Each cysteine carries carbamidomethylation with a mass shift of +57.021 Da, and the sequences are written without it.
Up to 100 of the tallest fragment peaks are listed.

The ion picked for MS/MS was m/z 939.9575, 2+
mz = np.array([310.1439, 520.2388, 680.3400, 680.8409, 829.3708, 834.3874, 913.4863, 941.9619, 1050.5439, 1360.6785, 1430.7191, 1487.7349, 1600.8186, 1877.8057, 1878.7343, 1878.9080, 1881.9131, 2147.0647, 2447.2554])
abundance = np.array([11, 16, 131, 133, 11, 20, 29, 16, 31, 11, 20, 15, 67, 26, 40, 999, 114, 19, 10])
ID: YDIGAPPDHPVLHEYR
Est. probability: 90%
Other contenders: none in contention
Modified residues: none
Formula: C86H123N23O25
Calculated mass: 1877.9060 Da
Mass error: -3.0 ppm
Bond coverage: 6 of 15
Source protein: Inter-alpha-trypsin inhibitor heavy chain H3-like isoform X1 (LOC113110941, A0A6P6QC87)
Neutral mass: 1877.900 Da
Order taken from the database: Y1-D2, P6-D8, P10-R16
Peak assignments:
y7: 913.4863
y8: 1050.5439
y11^2: 680.3400
y12: 1430.7191
y13: 1487.7349
y14: 1600.8186
b5: 520.2388
b8: 829.3708
precursor: 1878.9080
y11^2+i: 680.8409

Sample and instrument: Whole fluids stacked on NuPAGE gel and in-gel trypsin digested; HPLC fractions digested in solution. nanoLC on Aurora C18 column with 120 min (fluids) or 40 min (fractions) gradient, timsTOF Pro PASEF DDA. enzyme=trypsin. Acquisition instrument: timsTOF Pro.